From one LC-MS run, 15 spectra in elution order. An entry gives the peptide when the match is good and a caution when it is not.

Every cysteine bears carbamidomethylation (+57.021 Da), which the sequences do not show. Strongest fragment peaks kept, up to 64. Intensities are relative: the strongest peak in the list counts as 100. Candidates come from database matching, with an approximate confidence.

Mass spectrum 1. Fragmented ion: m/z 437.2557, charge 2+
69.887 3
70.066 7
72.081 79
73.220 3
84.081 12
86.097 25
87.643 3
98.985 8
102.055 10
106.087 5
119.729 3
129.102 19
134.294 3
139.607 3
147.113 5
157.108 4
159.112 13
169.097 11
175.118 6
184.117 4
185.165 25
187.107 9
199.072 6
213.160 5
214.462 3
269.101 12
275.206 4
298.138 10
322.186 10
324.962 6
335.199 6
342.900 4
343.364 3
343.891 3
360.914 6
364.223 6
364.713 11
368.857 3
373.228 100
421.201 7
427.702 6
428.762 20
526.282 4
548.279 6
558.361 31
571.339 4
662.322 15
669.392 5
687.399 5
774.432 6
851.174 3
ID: VSEPSVKK [secure]
Bond coverage: 5 of 7
Source protein: Oxidoreductase (BATR1942_01325, A0ABM5LU34)
Protein positions: 336-343
Peak labels: 70.066 imm. P | 72.081 imm. V | 84.081 imm. K-NH3 | 102.055 imm. E | 129.102 y1-H2O | 147.113 y1 | 159.112 a2 | 169.097 b2-H2O | 187.107 b2 | 275.206 y2 | 298.138 b3-H2O | 335.199 y6-H2O 2+ | 558.361 y5 | 669.392 y6-H2O | 687.399 y6 | 774.432 y7

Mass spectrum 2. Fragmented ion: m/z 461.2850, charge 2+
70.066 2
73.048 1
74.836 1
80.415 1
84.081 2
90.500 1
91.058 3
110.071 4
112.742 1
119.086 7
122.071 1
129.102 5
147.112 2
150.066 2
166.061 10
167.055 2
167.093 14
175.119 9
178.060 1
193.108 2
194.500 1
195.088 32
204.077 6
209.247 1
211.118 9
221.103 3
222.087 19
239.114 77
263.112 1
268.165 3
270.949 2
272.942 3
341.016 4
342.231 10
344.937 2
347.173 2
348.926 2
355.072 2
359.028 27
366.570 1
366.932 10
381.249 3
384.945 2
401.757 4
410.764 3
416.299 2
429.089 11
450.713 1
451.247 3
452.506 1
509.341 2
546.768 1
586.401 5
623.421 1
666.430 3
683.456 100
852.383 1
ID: THPGLLKR [secure]
Bond coverage: 5 of 7
Source protein: Transcription termination/antitermination protein NusA (nusA, A0ABM5LWM3)
Protein positions: 199-206
Peak labels: 70.066 imm. P | 84.081 imm. K-NH3 | 110.071 imm. H | 175.119 y1 | 211.118 a2 | 221.103 b2-H2O | 239.114 b2 | 268.165 int PGL | 342.231 y6 2+ | 381.249 int PGLL | 410.764 y7 2+ | 416.299 y3 | 509.341 int PGLLK | 586.401 y5 | 666.430 y6-NH3 | 683.456 y6

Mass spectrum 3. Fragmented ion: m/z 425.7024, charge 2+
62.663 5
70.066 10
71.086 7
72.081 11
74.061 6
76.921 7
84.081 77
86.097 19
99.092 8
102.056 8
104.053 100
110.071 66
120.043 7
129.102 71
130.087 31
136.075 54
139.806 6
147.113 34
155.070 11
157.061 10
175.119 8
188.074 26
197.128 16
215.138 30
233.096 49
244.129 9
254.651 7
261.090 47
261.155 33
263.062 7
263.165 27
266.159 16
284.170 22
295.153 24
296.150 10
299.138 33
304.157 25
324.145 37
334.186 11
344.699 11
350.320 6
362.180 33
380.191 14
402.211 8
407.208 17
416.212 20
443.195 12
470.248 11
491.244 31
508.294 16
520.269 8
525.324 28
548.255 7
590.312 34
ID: MEVTENK [probable]
Bond coverage: 4 of 6
Source protein: 2-methylcitrate dehydratase (prpD, A0ABM5LYS3)
Protein positions: 378-384
Peak labels: 72.081 imm. V | 74.061 imm. T | 84.081 imm. K-NH3 | 102.056 imm. E | 104.053 imm. M | 129.102 y1-H2O | 130.087 y1-NH3 | 147.113 y1 | 233.096 a2 | 244.129 y2-NH3 | 261.090 b2 | 261.155 y2 | 443.195 b4-H2O | 491.244 y4 | 590.312 y5

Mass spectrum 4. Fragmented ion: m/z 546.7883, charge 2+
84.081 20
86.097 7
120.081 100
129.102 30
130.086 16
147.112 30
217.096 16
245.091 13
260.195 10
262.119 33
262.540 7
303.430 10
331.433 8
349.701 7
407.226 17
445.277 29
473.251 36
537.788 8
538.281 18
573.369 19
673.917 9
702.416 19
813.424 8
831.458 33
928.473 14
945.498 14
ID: FNEEKGQLK [secure]
Bond coverage: 7 of 8
Source protein: ATP-dependent Clp protease ATP-binding subunit ClpX (clpX, A0ABM5LZN5)
Protein positions: 4-12
Peak labels: 84.081 imm. K-NH3 | 86.097 imm. L/I | 120.081 imm. F | 129.102 y1-H2O | 130.086 y1-NH3 | 147.112 y1 | 245.091 b2-NH3 | 260.195 y2 | 262.119 b2 | 407.226 y7-H2O 2+ | 445.277 y4 | 473.251 y8 2+ | 537.788 precursor-H2O 2+ | 538.281 precursor-NH3 2+ | 573.369 y5 | 702.416 y6 | 831.458 y7 | 928.473 y8-NH3 | 945.498 y8

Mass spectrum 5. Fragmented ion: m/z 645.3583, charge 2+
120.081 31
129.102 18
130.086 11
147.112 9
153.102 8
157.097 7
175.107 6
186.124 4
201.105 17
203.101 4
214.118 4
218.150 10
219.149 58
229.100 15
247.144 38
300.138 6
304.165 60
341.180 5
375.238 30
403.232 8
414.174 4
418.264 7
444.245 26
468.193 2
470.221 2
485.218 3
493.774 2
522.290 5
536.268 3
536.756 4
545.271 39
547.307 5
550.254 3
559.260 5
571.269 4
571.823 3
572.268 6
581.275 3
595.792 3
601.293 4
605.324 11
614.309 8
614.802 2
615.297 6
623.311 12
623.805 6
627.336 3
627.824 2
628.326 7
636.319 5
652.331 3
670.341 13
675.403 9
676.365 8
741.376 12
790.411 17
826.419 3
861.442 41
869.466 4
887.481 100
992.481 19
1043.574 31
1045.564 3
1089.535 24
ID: FVGVPDKETVAK [secure]
Bond coverage: 9 of 11
Source protein: Multifunctional fusion protein (secD, A0ABN3ZG29)
Protein positions: 529-540
Peak labels: 120.081 imm. F | 129.102 y1-H2O | 130.086 y1-NH3 | 147.112 y1 | 157.097 int VG | 218.150 y2 | 219.149 a2 | 247.144 b2 | 304.165 b3 | 341.180 int PDK | 375.238 a4 | 403.232 b4 | 418.264 y4 | 444.245 y8 2+ | 470.221 int PDKE | 493.774 y9 2+ | 522.290 y10 2+ | 547.307 y5 | 571.269 int PDKET | 571.823 y11 2+ | 670.341 int PDKETV | 675.403 y6 | 869.466 y8-H2O | 887.481 y8 | 1043.574 y10
Looks chimeric with: TTPMANASTIER (2+), giving 203.101 b2 | 605.324 y5 | 676.365 y6 | 861.442 y8 | 992.481 y9 | 1089.535 y10

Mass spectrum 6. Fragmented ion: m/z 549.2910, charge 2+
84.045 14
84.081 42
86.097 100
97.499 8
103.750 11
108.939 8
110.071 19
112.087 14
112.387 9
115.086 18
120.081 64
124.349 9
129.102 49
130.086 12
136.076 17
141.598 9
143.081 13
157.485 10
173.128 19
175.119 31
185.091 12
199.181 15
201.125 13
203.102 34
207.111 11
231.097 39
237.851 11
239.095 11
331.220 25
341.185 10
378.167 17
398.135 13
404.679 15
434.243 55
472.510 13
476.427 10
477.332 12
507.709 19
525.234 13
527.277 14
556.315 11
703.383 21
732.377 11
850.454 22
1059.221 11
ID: TEFFLERR [secure]
Bond coverage: 5 of 7
Source protein: 4-deoxy-L-threo-5-hexosulose-uronate ketol-isomerase (kduI, A0ABM5LXV4)
Protein positions: 67-74
Peak labels: 84.045 imm. E-H2O | 86.097 imm. L/I | 112.087 imm. R-NH3 | 120.081 imm. F | 175.119 y1 | 203.102 a2 | 231.097 b2 | 331.220 y2 | 378.167 b3 | 434.243 y6 2+ | 525.234 b4 | 556.315 y4-NH3 | 703.383 y5-NH3 | 850.454 y6-NH3

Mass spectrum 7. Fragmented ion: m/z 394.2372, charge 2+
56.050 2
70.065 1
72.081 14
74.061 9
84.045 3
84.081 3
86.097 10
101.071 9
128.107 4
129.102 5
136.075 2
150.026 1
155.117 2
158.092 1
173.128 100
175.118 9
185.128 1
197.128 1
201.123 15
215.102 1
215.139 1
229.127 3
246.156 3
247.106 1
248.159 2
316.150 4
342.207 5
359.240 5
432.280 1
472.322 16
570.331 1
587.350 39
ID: TVDLLAR [secure]
Bond coverage: 5 of 6
Source protein: Ribonuclease J (rnj, A0ABN3ZBL5)
Protein positions: 345-351
Peak labels: 72.081 imm. V | 74.061 a1 | 86.097 imm. L/I | 158.092 y1-NH3 | 173.128 a2 | 175.118 y1 | 185.128 int LA | 201.123 b2 | 215.102 int VD | 229.127 y2-NH3 | 246.156 y2 | 316.150 b3 | 359.240 y3 | 472.322 y4 | 587.350 y5

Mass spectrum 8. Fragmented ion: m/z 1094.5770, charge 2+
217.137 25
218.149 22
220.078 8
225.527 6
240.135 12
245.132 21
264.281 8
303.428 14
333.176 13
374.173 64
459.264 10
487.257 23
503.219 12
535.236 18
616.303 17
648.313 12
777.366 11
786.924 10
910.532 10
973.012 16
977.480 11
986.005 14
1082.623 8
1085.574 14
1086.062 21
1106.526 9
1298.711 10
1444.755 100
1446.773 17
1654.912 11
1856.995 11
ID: MIEIEKPKIETVEISDDAK [secure]
Bond coverage: 12 of 18
Source protein: DNA-directed RNA polymerase subunit alpha (rpoA, A0ABM5M3N7)
Protein positions: 1-19
Peak labels: 217.137 a2 | 218.149 y2 | 245.132 b2 | 333.176 y3 | 374.173 b3 | 459.264 a4 | 487.257 b4 | 535.236 y5 | 616.303 b5 | 648.313 y6 | 777.366 y7 | 786.924 y14 2+ | 977.480 y9 | 986.005 b17 2+ | 1082.623 b9 | 1085.574 precursor-H2O 2+ | 1086.062 precursor-NH3 2+ | 1106.526 y10 | 1444.755 y13

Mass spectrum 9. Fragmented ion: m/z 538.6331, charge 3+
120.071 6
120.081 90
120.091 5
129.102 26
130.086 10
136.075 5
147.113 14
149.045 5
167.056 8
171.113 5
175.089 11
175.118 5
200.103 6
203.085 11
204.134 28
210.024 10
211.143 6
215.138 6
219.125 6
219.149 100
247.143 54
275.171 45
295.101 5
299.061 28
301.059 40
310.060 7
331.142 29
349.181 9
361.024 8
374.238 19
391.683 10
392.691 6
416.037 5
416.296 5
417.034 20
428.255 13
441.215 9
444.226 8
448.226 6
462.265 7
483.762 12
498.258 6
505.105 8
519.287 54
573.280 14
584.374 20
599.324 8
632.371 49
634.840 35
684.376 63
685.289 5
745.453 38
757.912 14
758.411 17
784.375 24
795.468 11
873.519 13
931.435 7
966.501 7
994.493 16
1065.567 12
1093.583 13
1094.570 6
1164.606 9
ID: VFVAMRDPNPLVAGK [secure]
Bond coverage: 10 of 14
Source protein: Riboflavin biosynthesis protein RibD (BATR1942_09520, A0ABN3ZES1)
Protein positions: 95-109
Peak labels: 120.081 imm. F | 129.102 y1-H2O | 130.086 y1-NH3 | 147.113 y1 | 171.113 int VA | 175.089 int AM-CO | 203.085 int AM | 204.134 y2 | 211.143 int PL | 219.149 a2 | 247.143 b2 | 275.171 y3 | 374.238 y4 | 584.374 y6 | 599.324 y11 2+ | 634.840 y12 2+ | 684.376 y13 2+ | 757.912 y14 2+ | 758.411 y14 2+ isotope | 795.468 y8

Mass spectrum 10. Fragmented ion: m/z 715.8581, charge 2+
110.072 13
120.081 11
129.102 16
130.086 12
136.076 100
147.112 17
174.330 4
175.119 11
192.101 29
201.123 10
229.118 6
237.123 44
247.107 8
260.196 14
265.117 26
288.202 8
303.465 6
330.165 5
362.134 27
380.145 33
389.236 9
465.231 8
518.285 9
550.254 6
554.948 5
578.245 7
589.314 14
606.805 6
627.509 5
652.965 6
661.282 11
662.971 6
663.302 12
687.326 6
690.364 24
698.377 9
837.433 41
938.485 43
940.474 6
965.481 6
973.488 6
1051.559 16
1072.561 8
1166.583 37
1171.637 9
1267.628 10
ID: YTDLTFTAEEIK [secure]
Bond coverage: 11 of 11
Source protein: Alkaline phosphatase 4 (BATR1942_02305, A0ABM5LUH3)
Protein positions: 374-385
Peak labels: 120.081 imm. F | 129.102 y1-H2O | 130.086 y1-NH3 | 136.076 imm. Y | 147.112 y1 | 201.123 int DL-CO | 229.118 int DL | 237.123 a2 | 247.107 b2-H2O | 260.196 y2 | 265.117 b2 | 330.165 int TDL | 362.134 b3-H2O | 380.145 b3 | 389.236 y3 | 518.285 y4 | 589.314 y5 | 690.364 y6 | 837.433 y7 | 938.485 y8 | 1051.559 y9 | 1166.583 y10 | 1267.628 y11

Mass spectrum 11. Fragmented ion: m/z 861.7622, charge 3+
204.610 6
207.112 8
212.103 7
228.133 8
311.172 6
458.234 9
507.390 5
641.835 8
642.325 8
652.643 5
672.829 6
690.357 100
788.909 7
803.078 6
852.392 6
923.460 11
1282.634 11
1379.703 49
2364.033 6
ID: AYGEMQTLNPVPPYVHNTLPGRE [uncertain]
Peak labels: 207.112 a2 | 212.103 int NP | 228.133 int LN | 311.172 int NPV | 458.234 y4 | 641.835 y11 2+ | 690.357 y12 2+ | 923.460 y8 | 1282.634 y11 | 1379.703 y12

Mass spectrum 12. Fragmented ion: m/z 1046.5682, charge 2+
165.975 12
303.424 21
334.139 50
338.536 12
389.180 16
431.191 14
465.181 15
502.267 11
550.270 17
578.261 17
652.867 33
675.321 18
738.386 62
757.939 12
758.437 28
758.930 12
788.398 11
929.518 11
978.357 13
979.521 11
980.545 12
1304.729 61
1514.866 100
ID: FADMLPIPEVLKPHQQTK [probable]
Bond coverage: 6 of 17
Source protein: Spore copper-dependent laccase (Outer coat) (BATR1942_00660, A0ABN3Z8T9)
Protein positions: 6-23
Peak labels: 334.139 b3 | 465.181 b4 | 550.270 a5 | 578.261 b5 | 652.867 y11 2+ | 675.321 b6 | 738.386 y6 | 757.939 y13 2+ | 788.398 b7 | 1304.729 y11 | 1514.866 y13

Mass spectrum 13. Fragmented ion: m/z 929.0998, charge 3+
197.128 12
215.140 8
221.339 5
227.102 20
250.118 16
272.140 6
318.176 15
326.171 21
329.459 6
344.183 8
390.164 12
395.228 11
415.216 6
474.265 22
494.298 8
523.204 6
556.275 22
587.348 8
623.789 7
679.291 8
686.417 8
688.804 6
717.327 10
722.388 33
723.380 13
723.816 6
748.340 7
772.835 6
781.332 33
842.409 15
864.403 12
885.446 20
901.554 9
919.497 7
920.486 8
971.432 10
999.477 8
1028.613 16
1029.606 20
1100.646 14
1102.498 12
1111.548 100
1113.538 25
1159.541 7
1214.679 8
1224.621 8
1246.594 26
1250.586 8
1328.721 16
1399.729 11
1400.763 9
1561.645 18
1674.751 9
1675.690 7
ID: NYKDHAIEMGSEADIPEYPMVFTK [probable]
Bond coverage: 11 of 23
Source protein: Catabolic enzyme (BATR1942_02990, A0ABM5LUX2)
Protein positions: 100-123
Peak labels: 227.102 int PE | 250.118 a2 | 326.171 int DIP | 390.164 int PEY | 395.228 y3 | 494.298 y4 | 556.275 y9 2+ | 623.789 b11 2+ | 679.291 b12-H2O 2+ | 717.327 int PEYPMV | 722.388 y6 | 723.816 b13 2+ | 781.332 b14 2+ | 842.409 b7 | 885.446 y7 | 1102.498 b9 | 1111.548 y9 | 1159.541 b10 | 1224.621 y10 | 1561.645 b14 | 1674.751 b15
Looks chimeric with: ITEIANNAGATIVIGVGGGK (2+), giving 215.140 b2 | 318.176 y4 | 344.183 b3 | 474.265 y6 | 587.348 y7 | 686.417 y8 | 1028.613 y12

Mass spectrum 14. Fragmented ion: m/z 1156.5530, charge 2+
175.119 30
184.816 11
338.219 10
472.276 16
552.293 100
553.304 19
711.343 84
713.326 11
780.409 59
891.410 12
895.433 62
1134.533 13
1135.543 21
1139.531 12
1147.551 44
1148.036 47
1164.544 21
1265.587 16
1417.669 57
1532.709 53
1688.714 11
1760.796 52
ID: GVASNYLADRTPGDDIDMFVR [probable]
Bond coverage: 7 of 20
Source protein: Bifunctional cytochrome P450/NADPH--P450 reductase (BATR1942_01195, A0ABN3Z921)
Protein positions: 875-895
Peak labels: 175.119 y1 | 552.293 y4 | 711.343 y12 2+ | 780.409 y6 | 891.410 b9 | 895.433 y7 | 1147.551 precursor-H2O 2+ | 1148.036 precursor-NH3 2+ | 1164.544 y10 | 1265.587 y11 | 1417.669 b14 | 1532.709 b15 | 1760.796 b17

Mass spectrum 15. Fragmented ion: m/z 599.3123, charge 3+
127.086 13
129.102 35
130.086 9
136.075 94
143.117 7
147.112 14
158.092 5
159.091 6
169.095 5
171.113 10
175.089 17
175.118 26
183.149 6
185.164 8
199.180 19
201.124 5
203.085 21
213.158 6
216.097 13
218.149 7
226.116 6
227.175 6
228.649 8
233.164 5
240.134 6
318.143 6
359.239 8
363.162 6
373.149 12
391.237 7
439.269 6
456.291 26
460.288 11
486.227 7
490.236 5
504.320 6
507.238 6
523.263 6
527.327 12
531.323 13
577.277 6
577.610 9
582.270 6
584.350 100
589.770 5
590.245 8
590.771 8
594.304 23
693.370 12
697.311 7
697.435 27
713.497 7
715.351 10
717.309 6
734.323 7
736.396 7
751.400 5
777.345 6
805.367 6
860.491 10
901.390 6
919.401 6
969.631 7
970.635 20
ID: GIHTNAVYGFTMILMK [secure]
Bond coverage: 8 of 15
Source protein: DNA polymerase I (polA, A0ABN3ZCW4)
Protein positions: 31-46
Peak labels: 129.102 y1-H2O | 130.086 y1-NH3 | 136.075 imm. Y | 143.117 a2 | 147.112 y1 | 171.113 b2 | 391.237 y3 | 504.320 y4 | 523.263 b5 | 577.277 b6-NH3 | 594.304 b6 | 693.370 b7 | 736.396 y6

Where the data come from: The sample material stems from Bacillus atrophaeus ATCC 9372. Recorded for this sample: strain: ATCC 9372; material: spores; extract: SDS-PAGE single band, trypsin digest. The digest was prepared with trypsin. Which instrument? Q Exactive HF.